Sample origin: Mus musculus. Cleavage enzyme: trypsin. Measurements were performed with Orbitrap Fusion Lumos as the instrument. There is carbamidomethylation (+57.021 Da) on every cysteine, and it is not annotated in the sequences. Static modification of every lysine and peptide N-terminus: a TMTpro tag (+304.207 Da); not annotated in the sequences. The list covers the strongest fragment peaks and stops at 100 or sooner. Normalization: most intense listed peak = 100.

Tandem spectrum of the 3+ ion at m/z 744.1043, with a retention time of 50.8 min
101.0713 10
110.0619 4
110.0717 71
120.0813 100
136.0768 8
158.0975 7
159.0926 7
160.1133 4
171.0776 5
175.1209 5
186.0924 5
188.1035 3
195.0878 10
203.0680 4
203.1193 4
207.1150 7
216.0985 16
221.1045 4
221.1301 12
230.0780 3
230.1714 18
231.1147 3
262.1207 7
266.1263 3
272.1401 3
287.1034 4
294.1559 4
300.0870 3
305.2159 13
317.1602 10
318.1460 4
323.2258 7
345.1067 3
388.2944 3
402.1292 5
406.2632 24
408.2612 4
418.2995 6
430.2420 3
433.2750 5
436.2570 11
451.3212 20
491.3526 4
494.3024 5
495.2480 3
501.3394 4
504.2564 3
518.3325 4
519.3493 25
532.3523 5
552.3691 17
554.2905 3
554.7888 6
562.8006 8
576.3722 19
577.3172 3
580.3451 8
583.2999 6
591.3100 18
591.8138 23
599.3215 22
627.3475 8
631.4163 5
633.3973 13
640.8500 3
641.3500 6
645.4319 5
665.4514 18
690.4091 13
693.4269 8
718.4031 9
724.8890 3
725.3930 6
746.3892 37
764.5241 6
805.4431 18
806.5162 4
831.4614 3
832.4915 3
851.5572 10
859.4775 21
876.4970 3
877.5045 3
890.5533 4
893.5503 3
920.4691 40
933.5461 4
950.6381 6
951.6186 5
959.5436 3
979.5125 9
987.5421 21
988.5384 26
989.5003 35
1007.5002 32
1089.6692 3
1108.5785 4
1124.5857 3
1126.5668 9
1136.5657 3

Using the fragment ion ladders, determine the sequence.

Since the precursor at m/z 744.1043 has charge 3+, its neutral mass is 2229.291 Da.

y ladder, read from the C-terminal end, beginning with water plus a proton (19.018):
y1 451.3212: +432.3034 = K(+304.21)
y2 552.3691: +101.0479 = T
y3 665.4514: +113.0823 = L/I
y4 764.5241: +99.0727 = V
y5 851.5572: +87.0331 = S
y6 950.6381: +99.0809 = V
MH+ minus the last y ion: 1279.66 = a gap that this step does not resolve

The b series goes from the N-terminus, and its starting value is a proton (1.007):
b1 436.2570: +435.2497 = M with the terminal +304.21
b2 599.3215: +163.0645 = Y
b3 746.3892: +147.0677 = F
b4 859.4775: +113.0883 = L/I
b5 987.5421: +128.0646 = Q
b6 1124.5857: +137.0436 = H

b 1124.5857 plus y 950.6381 differs from the neutral mass plus two protons by 156.08 = a gap, perhaps R, or G + V

Result: MYFLQH(156.08 Da)VSVLTK, incomplete where a mass is shown. Read L as L or I.

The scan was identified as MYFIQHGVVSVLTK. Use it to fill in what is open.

Gap 156.08 -> GV (156.090)
Total: 2229.284 Da calculated, 2229.291 Da from the precursor.

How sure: 99%
Annotation:
451.32: y(1)
552.37: y(2)
665.45: y(3)
764.52: y(4)
851.56: y(5)
950.64: y(6)
436.26: b(1)
599.32: b(2)
746.39: b(3)
859.48: b(4)
987.54: b(5)
1124.59: b(6)
562.80: b(6)²⁺
591.31: b(7)²⁺
640.85: b(8)²⁺
554.29: b(6)-NH3²⁺
724.89: b(10)-H2O²⁺
725.39: b(10)-NH3²⁺
831.46: b(12)-NH3²⁺
408.26: a(1)
718.40: a(3)
959.54: a(5)
195.09: internal HG
266.13: internal QH
294.16: internal HGV
101.07: Q immonium
110.07: H immonium
120.08: F immonium
136.08: Y immonium
305.22: whole tag
591.81: b(7)²⁺ M+1
988.54: b(5) M+1